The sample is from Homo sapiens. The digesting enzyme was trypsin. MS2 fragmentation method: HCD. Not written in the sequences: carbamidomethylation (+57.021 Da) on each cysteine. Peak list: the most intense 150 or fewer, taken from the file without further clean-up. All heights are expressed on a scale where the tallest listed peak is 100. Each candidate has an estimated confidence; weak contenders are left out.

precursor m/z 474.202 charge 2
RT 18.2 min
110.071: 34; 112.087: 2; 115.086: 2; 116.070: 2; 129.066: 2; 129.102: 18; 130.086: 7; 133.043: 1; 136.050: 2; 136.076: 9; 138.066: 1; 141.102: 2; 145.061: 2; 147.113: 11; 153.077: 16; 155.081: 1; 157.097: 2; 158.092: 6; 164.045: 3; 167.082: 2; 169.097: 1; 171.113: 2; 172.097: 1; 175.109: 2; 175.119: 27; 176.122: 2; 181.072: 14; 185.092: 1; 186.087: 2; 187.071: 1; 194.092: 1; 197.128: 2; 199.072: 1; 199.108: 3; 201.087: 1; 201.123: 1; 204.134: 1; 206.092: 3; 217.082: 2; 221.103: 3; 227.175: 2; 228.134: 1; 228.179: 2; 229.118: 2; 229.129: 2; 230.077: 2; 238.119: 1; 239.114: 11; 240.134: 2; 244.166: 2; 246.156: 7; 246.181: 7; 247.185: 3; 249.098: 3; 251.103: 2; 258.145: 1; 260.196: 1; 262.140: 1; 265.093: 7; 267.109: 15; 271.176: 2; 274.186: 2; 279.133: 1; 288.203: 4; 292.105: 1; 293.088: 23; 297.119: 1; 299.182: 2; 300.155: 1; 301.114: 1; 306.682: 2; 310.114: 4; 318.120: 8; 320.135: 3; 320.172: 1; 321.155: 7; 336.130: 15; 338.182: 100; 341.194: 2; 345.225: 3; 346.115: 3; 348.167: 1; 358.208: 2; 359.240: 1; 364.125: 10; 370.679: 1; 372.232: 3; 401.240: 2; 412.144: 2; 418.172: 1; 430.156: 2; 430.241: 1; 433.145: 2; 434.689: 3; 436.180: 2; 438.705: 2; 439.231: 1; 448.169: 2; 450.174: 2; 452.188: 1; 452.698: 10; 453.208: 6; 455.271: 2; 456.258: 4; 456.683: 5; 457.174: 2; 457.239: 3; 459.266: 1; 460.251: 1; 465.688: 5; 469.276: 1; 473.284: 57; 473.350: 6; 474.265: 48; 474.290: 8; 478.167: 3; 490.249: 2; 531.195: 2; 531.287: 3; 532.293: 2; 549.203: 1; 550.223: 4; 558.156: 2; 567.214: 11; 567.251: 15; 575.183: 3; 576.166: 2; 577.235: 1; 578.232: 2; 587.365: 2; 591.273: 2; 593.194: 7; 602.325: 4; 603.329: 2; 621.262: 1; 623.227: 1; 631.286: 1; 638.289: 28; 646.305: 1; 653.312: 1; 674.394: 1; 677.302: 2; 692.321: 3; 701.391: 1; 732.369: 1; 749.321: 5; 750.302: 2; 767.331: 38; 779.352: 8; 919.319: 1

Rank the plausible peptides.
[Carbamyl]-HEANDYR
Confidence: very high, 99%

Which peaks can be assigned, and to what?
imm. H = 110.071; imm. R-NH3 = 112.087; imm. Y = 136.076; a1 = 153.077; y1-NH3 = 158.092; y1 = 175.119; y1+i = 176.122; b1 = 181.072; internal AN = 186.087; internal EA = 201.087; internal ND = 230.077; b2-H2O = 292.105; internal AND = 301.114; b2 = 310.114; y2-H2O = 320.172; y2-NH3 = 321.155; y2 = 338.182; internal EAND = 430.156; y3-NH3 = 436.180; y3 = 453.208; parent-NH3²⁺ = 465.688; b4-NH3 = 478.167; y4-NH3 = 550.223; y4 = 567.251; b5-NH3 = 593.194; y5-NH3 = 621.262; y5 = 638.289; y6-H2O = 749.321; y6-NH3 = 750.302; y6 = 767.331

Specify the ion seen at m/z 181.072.
m/z 181.072 is labelled b1, which refers to the first residue (H), charge 1+.

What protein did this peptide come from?
Glial fibrillary acidic protein (GFAP, P14136), residues 280 to 286.

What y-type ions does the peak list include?
y1, y2, y3, y4, y5 and y6.